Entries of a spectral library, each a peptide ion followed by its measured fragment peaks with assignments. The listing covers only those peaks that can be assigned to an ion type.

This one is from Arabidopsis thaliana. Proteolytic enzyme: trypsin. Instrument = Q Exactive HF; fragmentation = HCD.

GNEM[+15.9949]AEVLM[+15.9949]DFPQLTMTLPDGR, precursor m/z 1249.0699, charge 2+
232.140  35 = y2;
301.112  5 = b3;
444.220  100 = y4;
519.187  4 = b5;
557.305  16 = y5;
648.229  13 = b6;
658.353  18 = y6;
683.302  4 = b7-CH4SO;
730.272  4 = b7-NH3;
747.297  12 = b7;
789.389  4 = y7;
843.362  5 = b8-NH3;
860.385  11 = b8;
890.441  13 = y8;
1228.633  29 = y11;
1375.699  14 = y12;
1490.747  5 = y13;
1637.769  19 = y14;
1750.858  20 = y15;
1849.930  6 = y16
Est. probability: 0.99